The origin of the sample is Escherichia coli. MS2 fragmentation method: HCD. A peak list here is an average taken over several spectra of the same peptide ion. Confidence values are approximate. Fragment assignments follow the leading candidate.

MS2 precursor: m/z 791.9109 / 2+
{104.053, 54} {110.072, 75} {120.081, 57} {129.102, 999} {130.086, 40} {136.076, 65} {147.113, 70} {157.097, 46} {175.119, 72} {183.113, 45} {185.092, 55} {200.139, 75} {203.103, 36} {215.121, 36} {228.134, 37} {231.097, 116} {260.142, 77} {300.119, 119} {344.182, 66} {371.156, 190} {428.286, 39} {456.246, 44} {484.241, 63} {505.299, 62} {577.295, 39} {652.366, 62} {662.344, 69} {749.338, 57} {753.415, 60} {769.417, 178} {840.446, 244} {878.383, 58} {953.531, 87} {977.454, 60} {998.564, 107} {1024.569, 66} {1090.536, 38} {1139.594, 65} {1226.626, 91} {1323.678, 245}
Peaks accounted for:
104.053 → immonium M
120.081 → immonium F
129.102 → y1-H2O
130.086 → y1-NH3
147.113 → y1
260.142 → b2
300.119 → internal PSD
371.156 → internal PSDA
484.241 → internal PSDAI
505.299 → y5
652.366 → y6
662.344 → y13^2
753.415 → y7
840.446 → y8
953.531 → y9
1024.569 → y10
1139.594 → y11
1226.626 → y12
1323.678 → y13
What it could be:
#1 MKPSDAISTFGSTLK (99%)
Share of listed intensity explained: 67%
Protein match: L-lactate permease (lldP, P33231)
Protein positions: 389-403
Taxon: Escherichia coli
Residues the ladder does not order: M1-K2, G11-L14